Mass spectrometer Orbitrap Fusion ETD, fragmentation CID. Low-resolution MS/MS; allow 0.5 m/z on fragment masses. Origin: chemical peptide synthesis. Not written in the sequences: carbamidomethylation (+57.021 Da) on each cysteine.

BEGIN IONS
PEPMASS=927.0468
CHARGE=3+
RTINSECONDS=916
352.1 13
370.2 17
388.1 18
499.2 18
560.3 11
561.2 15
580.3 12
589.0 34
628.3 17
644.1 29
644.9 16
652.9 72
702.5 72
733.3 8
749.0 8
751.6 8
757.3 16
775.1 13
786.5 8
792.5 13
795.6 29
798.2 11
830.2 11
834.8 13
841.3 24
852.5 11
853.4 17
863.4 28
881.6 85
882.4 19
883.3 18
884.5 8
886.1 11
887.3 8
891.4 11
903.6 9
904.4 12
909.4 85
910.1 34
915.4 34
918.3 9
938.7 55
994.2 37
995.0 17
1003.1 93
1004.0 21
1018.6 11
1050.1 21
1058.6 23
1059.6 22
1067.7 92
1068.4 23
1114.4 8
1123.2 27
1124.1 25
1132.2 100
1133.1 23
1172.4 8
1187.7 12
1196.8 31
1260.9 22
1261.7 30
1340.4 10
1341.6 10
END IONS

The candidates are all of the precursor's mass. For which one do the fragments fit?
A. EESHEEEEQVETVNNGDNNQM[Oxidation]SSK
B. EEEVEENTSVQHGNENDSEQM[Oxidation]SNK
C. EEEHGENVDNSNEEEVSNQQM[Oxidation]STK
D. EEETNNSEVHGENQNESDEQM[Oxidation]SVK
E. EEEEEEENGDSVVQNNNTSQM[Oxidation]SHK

E: EEEEEEENGDSVVQNNNTSQM[Oxidation]SHK.

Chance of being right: 99%
Identified fragments: y(6) 733.3; y(10) 2+ 589.0; y(11) 2+ 652.9; y(12) 2+ 702.5; y(13) 2+ 751.6; y(14) 2+ 795.6; y(16) 2+ 881.6; y(17) 2+ 938.7; y(18) 2+ 1003.1; y(20) 2+ 1132.2; y(21) 2+ 1196.8; y(21) 3+ 798.2; y(22) 2+ 1260.9; y(22) 3+ 841.3; b(3) 388.1; b(6) 775.1; b(7) 904.4; b(3)-H2O 370.2; b(4)-H2O 499.2; b(6)-H2O 757.3; b(10)-H2O 1172.4; b(5)-H2O or y(5)-H2O 628.3; b(19)-H2O 2+ or y(19)-H2O 2+ 1058.6; y(19) 2+ or b(19) 2+ 1067.7